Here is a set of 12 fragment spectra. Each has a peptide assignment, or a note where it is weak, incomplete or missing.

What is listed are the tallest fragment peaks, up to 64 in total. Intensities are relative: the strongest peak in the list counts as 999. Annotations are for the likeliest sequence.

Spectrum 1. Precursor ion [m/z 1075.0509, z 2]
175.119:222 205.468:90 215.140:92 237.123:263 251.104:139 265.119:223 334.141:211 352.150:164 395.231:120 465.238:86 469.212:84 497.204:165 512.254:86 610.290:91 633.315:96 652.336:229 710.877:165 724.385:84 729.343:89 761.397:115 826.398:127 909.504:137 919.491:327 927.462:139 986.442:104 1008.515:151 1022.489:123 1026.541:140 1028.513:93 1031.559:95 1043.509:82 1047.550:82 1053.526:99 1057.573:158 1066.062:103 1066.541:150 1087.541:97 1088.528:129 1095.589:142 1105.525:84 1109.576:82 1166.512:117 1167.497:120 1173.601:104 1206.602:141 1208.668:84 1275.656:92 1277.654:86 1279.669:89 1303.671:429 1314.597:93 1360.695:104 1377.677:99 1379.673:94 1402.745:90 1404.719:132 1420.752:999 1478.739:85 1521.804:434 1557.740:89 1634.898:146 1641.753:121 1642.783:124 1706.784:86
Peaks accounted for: 395.231 [y3 +FTK], 724.385 [y6 +ETV], 909.504 [y7 +K(cam)], 1095.589 [y8 +W], 1208.668 [y9 +L], 1420.752 [y11 +PD], 710.877 [y11 2+], 1521.804 [y12 +T], 761.397 [y12 2+], 1634.898 [y13 +L], 265.119 [b2 +TY], 352.150 [b3 +S], 729.343 [b6 +YLT], 826.398 [b7 +P], 1402.745 [y11-H2O], 334.141 [b3-H2O], 497.204 [b4-H2O], 610.290 [b5-H2O], 237.123 [a2], 1066.062 [parent-H2O 2+], 1066.541 [parent-NH3 2+], 215.140 [internal-LT], 251.104 [internal-YS], 465.238 [internal-SYLT], 512.254 [internal-PDLW]
Matches: {"TYSYLTPDLWK(cam)ETVFTK": "70%", "TYSYLTPDLWKE(cam)TVFTK": "5%"}

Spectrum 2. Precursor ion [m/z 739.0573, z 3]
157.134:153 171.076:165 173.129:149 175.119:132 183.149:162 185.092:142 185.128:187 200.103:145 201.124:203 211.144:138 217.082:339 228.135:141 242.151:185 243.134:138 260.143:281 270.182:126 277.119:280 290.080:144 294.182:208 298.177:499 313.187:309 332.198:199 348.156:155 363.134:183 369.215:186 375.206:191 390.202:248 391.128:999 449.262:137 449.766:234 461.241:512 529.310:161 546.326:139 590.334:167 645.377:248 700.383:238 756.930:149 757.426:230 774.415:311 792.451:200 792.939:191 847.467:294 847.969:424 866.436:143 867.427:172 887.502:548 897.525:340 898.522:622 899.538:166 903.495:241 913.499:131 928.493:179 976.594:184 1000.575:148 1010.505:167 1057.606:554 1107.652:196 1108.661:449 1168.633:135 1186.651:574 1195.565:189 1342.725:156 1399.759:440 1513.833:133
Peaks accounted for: 294.182 [y2 +FK], 645.377 [y5 +HTL], 774.415 [y6 +E], 887.502 [y7 +L], 1000.575 [y8 +I], 1057.606 [y9 +G], 529.310 [y9 2+], 1186.651 [y10 +E], 1342.725 [y12 +GV], 1399.759 [y13 +G], 700.383 [y13 2+], 756.930 [y14 2+ +L], 792.451 [y15 2+ +A], 391.128 [b3 +(carb)-TDM], 1168.633 [y10-H2O], 847.467 [y16-H2O 2+], 847.969 [y16-NH3 2+], 363.134 [a3], 228.135 [internal-LGG], 242.151 [internal-ALG], 313.187 [internal-IQA], 757.426 [y14 2+ isotope]
Matches: {"(carb)-TDMIQALGGVEGILEHTLFK": "30%"}

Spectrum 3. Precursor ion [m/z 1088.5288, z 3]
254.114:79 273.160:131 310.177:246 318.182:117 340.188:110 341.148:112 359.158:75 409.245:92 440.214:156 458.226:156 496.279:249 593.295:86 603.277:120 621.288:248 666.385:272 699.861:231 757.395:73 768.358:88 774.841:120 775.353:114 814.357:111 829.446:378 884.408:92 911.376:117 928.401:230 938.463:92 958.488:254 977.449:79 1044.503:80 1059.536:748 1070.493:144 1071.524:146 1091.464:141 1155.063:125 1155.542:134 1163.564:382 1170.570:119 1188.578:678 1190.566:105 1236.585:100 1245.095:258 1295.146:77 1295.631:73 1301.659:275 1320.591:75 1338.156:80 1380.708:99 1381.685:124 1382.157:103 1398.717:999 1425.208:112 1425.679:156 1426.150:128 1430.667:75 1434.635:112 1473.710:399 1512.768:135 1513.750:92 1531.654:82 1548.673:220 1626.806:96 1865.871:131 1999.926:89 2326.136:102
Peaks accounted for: 310.177 [y2 +YK], 409.245 [y3 +V], 496.279 [y4 +S], 666.385 [y6 +GL], 829.446 [y7 +Y], 958.488 [y8 +E], 1059.536 [y9 +T], 1188.578 [y10 +E], 1301.659 [y11 +L], 1398.717 [y12 +P], 699.861 [y12 2+], 1512.768 [y13 +N], 1626.806 [y14 +N], 1999.926 [y17 +DEE], 2326.136 [y20 +PTK], 1163.564 [y20 2+], 1245.095 [y21 2+ +Y], 1338.156 [y23 2+ +SV], 1473.710 [y26 2+ +PSS], 318.182 [b3 +VAF], 938.463 [b9], 1865.871 [b17], 1170.570 [y10-H2O], 1380.708 [y12-H2O], 1381.685 [y12-NH3], 1155.063 [y20-NH3 2+], 1236.585 [y21-NH3 2+], 757.395 [b8-H2O], 340.188 [internal-PLE], 359.158 [internal-PSSS], 458.226 [internal-PSSSV], 621.288 [internal-PSSSVY]
Matches: {"VAFPSSSVYPTKDEENNPLETEYGLSVYK": "99%"}
Monoisotopic mass: 3262.5558 Da
Precursor mass error: +2.7 ppm
Matched intensity: 67%
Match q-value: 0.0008

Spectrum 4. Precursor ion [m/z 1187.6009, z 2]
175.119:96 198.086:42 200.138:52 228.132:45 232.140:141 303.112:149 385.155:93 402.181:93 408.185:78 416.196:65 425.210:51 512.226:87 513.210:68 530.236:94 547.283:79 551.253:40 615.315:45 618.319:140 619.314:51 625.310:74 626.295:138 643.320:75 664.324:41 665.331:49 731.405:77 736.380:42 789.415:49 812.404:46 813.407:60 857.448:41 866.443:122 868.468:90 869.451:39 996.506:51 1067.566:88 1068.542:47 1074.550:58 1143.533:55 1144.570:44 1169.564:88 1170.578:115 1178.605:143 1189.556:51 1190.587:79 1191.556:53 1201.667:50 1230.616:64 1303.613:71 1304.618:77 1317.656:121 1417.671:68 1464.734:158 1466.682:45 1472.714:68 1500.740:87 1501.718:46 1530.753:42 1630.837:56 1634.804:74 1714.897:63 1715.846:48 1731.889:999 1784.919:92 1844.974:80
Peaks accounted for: 175.119 [y1 +R], 232.140 [y2 +G], 547.283 [y5 +SID], 618.319 [y6 +A], 731.405 [y7 +I], 868.468 [y8 +H], 996.506 [y9 +Q], 1067.566 [y10 +A], 1230.616 [y11 +Y], 1317.656 [y12 +S], 1464.734 [y13 +F], 789.415 [y14 2+ +L], 1634.804 [y15 +G], 1731.889 [y16 +P], 866.443 [y16 2+], 1844.974 [y17 +L], 228.132 [b2 +QV], 402.181 [b3 +C(pam)], 530.236 [b4 +Q], 643.320 [b5 +L], 1144.570 [b10], 857.448 [y16-H2O 2+], 385.155 [b3-NH3], 512.226 [b4-H2O], 513.210 [b4-NH3], 625.310 [b5-H2O], 626.295 [b5-NH3], 813.407 [b14-H2O 2+], 200.138 [a2], 1178.605 [parent-H2O 2+], 303.112 [internal-C(pam)Q], 416.196 [internal-C(pam)QL], 665.331 [internal-PGLFSY]
Matches: {"QVC(pam)QLPGLFSYAQHIASIDGR": "90%"}
Monoisotopic mass: 2373.1899 Da
Precursor mass error: -1.1 ppm
Matched intensity: 67%
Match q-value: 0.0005

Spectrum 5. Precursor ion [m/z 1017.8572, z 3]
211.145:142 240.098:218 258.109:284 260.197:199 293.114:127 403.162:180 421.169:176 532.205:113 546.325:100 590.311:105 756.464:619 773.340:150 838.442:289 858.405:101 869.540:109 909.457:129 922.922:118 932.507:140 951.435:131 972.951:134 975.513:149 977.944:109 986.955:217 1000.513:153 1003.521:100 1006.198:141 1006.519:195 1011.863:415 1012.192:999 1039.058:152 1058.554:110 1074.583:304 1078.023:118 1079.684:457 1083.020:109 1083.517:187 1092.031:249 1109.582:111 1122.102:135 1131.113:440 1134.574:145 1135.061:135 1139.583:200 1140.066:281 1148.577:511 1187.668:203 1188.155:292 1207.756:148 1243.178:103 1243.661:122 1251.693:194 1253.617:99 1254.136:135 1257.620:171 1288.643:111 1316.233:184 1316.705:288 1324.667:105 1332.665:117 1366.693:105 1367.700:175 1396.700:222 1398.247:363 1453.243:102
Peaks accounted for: 260.197 [y2 +LK], 546.325 [y5 +SAQ], 756.464 [y7 +PI], 869.540 [y8 +I], 1079.684 [y10 +PI], 1207.756 [y12 +GA], 1039.058 [y20 2+], 1074.583 [y21 2+ +A], 1131.113 [y22 2+ +L], 1187.668 [y23 2+ +I], 1251.693 [y24 2+ +Q], 1316.233 [y25 2+ +E], 258.109 [b2 +EQ], 421.169 [b3 +Y], 1122.102 [y22-H2O 2+], 1243.178 [y24-NH3 2+], 1453.243 [y27-NH3 2+], 240.098 [b2-H2O], 403.162 [b3-H2O], 532.205 [b4-H2O], 773.340 [b6-H2O], 1332.665 [b11-NH3], 1011.863 [parent-H2O 3+], 1012.192 [parent-NH3 3+], 211.145 [internal-PI], 293.114 [internal-YE]
Matches: {"EQYEQILAFVQGTVAEGAPIIPISAQLK and a calcium ion in place of two protons (+37.947 Da), position not fixed by the fragments": "40%"}

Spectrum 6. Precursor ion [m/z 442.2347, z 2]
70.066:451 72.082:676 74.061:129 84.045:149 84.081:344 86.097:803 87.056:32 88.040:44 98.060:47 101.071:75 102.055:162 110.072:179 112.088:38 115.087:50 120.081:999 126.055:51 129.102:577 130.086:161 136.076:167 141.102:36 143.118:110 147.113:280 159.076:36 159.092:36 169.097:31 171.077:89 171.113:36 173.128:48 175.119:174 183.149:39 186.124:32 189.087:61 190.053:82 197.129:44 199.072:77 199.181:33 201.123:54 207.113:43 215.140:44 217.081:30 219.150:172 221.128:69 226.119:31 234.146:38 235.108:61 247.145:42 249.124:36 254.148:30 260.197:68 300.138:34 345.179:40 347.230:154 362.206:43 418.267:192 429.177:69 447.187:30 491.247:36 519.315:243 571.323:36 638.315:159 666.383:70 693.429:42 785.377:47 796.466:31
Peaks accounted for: 147.113 [y1 +K], 260.197 [y2 +L], 347.230 [y3 +S], 418.267 [y4 +A], 519.315 [y5 +T], 666.383 [y6 +F], 217.081 [b2 +ES], 129.102 [y1-H2O], 130.086 [y1-NH3], 201.123 [y4-NH3 2+], 199.072 [b2-H2O], 447.187 [b4-H2O], 102.055 [a1], 189.087 [a2], 159.076 [internal-AS], 207.113 [internal-SF-CO], 221.128 [internal-FT-CO], 235.108 [internal-SF], 249.124 [internal-FT], 74.061 [imm T], 84.045 [imm E-H2O], 84.081 [imm K-NH3], 86.097 [imm L/I], 120.081 [imm F]
Matches: {"ESFTASLK with an M+1 precursor": "99%"}
Monoisotopic mass: 881.4494 Da
Matched intensity: 58%
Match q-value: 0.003

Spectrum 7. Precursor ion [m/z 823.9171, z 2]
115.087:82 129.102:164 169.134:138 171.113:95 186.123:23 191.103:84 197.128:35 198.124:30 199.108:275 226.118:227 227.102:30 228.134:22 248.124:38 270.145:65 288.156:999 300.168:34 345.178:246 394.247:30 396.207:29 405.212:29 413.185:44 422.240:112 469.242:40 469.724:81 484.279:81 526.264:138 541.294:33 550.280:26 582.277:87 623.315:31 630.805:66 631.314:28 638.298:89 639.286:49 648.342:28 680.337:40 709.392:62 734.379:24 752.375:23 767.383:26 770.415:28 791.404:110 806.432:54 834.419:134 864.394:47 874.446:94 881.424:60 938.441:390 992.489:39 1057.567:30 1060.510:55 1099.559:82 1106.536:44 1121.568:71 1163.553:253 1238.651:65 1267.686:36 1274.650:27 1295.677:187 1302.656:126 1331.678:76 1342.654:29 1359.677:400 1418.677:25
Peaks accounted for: 191.103 [y2 +TA], 288.156 [y3 +P], 484.279 [y5 +PV], 709.392 [y7 +PQ], 1121.568 [y11], 300.168 [b3 +GGK(cam)], 526.264 [b5 +PE], 623.315 [b6 +P], 791.404 [b8 +PA], 396.207 [b8 2+], 938.441 [b9 +M(ox)], 469.724 [b9 2+], 1163.553 [b11 +PQ], 582.277 [b11 2+], 630.805 [b12 2+ +P], 1359.677 [b13 +V], 680.337 [b13 2+], 270.145 [y3-H2O], 1057.567 [y11-CH4SO], 874.446 [b9-CH4SO], 1099.559 [b11-CH4SO], 1295.677 [b13-CH4SO], 1342.654 [b13-NH3], 1331.678 [a13], 169.134 [internal-PV-CO], 171.113 [internal-PT-CO], 197.128 [internal-PV], 198.124 [internal-PQ-CO], 199.108 [internal-PT], 226.118 [internal-PQ], 227.102 [internal-PE], 413.185 [internal-PPAM(ox)], 422.240 [internal-PQPV], 469.242 [internal-GK(cam)PE], 638.298 [internal-PPAM(ox)PQ], 639.286 [internal-PEPPAM(ox)]
Matches: {"GGK(cam)PEPPAM(ox)PQPVPTA": "25%", "(cam)-GGKPEPPAM(ox)PQPVPTA": "25%", "GGKPE(cam)PPAM(ox)PQPVPTA": "15%"}

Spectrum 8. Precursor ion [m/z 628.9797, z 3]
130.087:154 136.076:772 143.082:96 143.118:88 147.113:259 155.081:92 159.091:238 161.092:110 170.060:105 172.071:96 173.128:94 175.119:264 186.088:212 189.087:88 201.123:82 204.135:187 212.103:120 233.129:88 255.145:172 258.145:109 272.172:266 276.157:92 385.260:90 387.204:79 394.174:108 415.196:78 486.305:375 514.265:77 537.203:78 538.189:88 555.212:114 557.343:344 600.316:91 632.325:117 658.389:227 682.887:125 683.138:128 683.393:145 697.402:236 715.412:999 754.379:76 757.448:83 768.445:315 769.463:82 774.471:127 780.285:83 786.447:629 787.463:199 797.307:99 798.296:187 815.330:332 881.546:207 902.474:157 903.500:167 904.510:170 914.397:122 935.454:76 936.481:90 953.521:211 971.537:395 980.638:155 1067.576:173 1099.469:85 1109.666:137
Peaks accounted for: 175.119 [y1 +R], 272.172 [y2 +P], 385.260 [y3 +L], 486.305 [y4 +T], 557.343 [y5 +A], 658.389 [y6 +T], 715.412 [y7 +G], 786.447 [y8 +A], 971.537 [y10 +GQ], 172.071 [b2 +NG], 555.212 [b7], 815.330 [b9 +PY], 914.397 [b10 +V], 1099.469 [b12 +GQ], 255.145 [y2-NH3], 697.402 [y7-H2O], 768.445 [y8-H2O], 953.521 [y10-H2O], 537.203 [b7-H2O], 538.189 [b7-NH3], 797.307 [b9-H2O], 798.296 [b9-NH3], 155.081 [internal-GP], 186.088 [internal-GQ], 212.103 [internal-GGP], 415.196 [internal-PGPY], 514.265 [internal-PGPYV], 136.076 [imm Y]
Matches: {"NGN(deam)GGPGPYVGQAGTATLPR": "70%", "N(deam)GNGGPGPYVGQAGTATLPR": "20%"}

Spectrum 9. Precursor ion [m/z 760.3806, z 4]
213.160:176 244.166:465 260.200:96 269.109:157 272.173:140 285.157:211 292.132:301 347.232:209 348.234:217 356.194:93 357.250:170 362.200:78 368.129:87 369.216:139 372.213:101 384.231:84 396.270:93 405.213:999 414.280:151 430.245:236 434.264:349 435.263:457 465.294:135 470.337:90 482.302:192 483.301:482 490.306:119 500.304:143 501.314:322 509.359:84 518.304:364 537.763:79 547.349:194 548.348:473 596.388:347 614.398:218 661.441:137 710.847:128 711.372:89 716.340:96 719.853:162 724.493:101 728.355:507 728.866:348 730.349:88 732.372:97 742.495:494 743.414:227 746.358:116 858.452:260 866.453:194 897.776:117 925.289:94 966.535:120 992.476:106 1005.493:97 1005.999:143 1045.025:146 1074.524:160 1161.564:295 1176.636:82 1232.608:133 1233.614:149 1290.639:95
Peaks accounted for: 430.245 [y3 +PWK], 743.414 [y7], 372.213 [y7 2+], 858.452 [y8 +N(deam)], 1074.524 [y10 +SE], 537.763 [y10 2+], 1161.564 [y11 +S], 1232.608 [y12 +A], 710.847 [y14 2+ +ST], 746.358 [y15 2+ +A], 1045.025 [y22 2+], 285.157 [b3 +GVQ], 356.194 [b4 +A], 1233.614 [y12 isotope]
Matches: {"GVQAVM(ox)GYKPGSGVVTASTASSEN(deam)GAGKPWK": "85%"}
Monoisotopic mass: 3037.4815 Da
Precursor mass error: +3.9 ppm
Matched intensity: 18%
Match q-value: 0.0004

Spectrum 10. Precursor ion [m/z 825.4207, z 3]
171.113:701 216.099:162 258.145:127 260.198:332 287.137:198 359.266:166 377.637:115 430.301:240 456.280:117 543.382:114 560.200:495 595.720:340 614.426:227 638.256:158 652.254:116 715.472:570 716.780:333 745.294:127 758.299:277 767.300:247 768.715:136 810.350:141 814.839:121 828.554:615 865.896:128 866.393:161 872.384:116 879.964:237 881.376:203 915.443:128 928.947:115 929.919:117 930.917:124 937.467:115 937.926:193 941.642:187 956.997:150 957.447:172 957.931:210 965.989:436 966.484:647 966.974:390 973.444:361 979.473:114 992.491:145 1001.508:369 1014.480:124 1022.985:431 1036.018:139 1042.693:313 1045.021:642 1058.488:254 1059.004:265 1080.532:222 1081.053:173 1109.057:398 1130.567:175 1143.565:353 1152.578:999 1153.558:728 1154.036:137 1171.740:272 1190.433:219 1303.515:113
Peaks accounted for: 260.198 [y2 +IK], 359.266 [y3 +V], 430.301 [y4 +A], 543.382 [y5 +I], 614.426 [y6 +A], 715.472 [y7 +T], 828.554 [y8 +L], 941.642 [y9 +L], 1042.693 [y10 +T], 1171.740 [y11 +E], 879.964 [y16 2+], 937.467 [y17 2+ +D], 965.989 [y18 2+ +G], 1001.508 [y19 2+ +A], 1045.021 [y20 2+ +S], 1080.532 [y21 2+ +A], 1109.057 [y22 2+ +G], 1152.578 [y23 2+ +S], 768.715 [y23 3+], 171.113 [b2 +AV], 258.145 [b3 +S], 1190.433 [b13], 1303.515 [b14 +I], 956.997 [y18-H2O 2+], 992.491 [y19-H2O 2+], 1036.018 [y20-H2O 2+], 1143.565 [y23-H2O 2+], 216.099 [internal-SGA], 287.137 [internal-GASA], 966.484 [y18 2+ isotope]
Matches: {"AVSGASAGDYSDAIETLLTAIAVIK plus a potassium ion in place of a proton (+37.956 Da), site not determined": "90%"}

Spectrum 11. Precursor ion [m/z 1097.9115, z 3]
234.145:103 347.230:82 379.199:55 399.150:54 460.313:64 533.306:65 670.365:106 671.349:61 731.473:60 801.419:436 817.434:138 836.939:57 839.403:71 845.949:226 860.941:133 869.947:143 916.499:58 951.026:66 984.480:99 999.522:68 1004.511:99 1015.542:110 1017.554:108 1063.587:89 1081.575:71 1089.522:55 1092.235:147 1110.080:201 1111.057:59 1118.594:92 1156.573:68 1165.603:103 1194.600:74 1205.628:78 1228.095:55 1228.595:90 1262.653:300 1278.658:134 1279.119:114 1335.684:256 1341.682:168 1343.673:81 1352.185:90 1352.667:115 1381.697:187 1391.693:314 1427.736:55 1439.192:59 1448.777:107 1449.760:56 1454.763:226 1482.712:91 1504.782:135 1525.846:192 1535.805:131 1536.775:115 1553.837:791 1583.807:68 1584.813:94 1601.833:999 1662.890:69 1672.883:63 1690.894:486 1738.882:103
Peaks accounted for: 533.306 [y5], 670.365 [y6 +H], 817.434 [y7 +F], 916.499 [y8 +V], 1017.554 [y9 +T], 1118.594 [y10 +T], 1205.628 [y11 +S], 1262.653 [y12 +G], 1391.693 [y13 +E], 1504.782 [y14 +I], 1601.833 [y15 +P], 801.419 [y15 2+], 1738.882 [y16 +H], 869.947 [y16 2+], 984.480 [b9], 1194.600 [b11 +PL], 1341.682 [b12 +F], 671.349 [b12 2+], 1454.763 [b13 +L], 1553.837 [b14 +V], 1690.894 [b15 +H], 845.949 [b15 2+], 951.026 [b17 2+ +PI], 1015.542 [b18 2+ +E], 1583.807 [y15-H2O], 1584.813 [y15-NH3], 860.941 [y16-H2O 2+], 379.199 [b4-H2O], 1672.883 [b15-H2O], 836.939 [b15-H2O 2+], 1525.846 [a14], 1662.890 [a15], 1092.235 [parent-NH3 3+]
Matches: {"LN(-nh3)SVQSSERPLFLVHPIEGSTTVFHSLASR": "65%"}

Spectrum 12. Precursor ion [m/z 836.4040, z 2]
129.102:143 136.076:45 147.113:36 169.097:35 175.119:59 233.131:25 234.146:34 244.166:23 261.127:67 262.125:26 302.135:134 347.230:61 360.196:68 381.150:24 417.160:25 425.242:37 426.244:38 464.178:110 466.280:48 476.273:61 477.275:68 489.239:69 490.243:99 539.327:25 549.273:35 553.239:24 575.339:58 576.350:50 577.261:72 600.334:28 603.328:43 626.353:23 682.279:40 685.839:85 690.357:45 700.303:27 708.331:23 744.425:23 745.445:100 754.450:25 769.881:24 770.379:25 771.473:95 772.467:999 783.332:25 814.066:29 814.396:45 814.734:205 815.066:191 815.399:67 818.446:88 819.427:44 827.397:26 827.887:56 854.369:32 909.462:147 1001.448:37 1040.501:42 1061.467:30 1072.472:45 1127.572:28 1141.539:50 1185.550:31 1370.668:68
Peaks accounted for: 302.135 [y3 +PAD], 417.160 [y4 +D], 682.279 [y6 +HQ], 783.332 [y7 +T], 854.369 [y8 +A], 1001.448 [y9 +F], 1072.472 [y10 +A], 1185.550 [y11 +L], 600.334 [b5], 818.446 [b7 +AF], 1127.572 [b10 +ATH], 1370.668 [b12 +QD], 685.839 [b12 2+], 769.881 [b14 2+ +PA], 827.397 [parent-H2O 2+], 827.887 [parent-NH3 2+], 770.379 [b14 2+ isotope]
Matches: {"KTQELAFATHQDPAD": "99%"}
Monoisotopic mass: 1670.7900 Da
Precursor mass error: +2.1 ppm
Matched intensity: 18%
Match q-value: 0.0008

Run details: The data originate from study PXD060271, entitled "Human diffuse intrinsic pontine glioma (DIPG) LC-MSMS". The sample was sourced from Homo sapiens. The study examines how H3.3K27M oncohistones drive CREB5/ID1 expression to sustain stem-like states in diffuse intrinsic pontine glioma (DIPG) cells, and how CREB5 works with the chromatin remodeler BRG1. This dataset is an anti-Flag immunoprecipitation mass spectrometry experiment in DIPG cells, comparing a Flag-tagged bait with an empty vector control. Protein cleavage by trypsin. Setup: Q Exactive HF, HCD.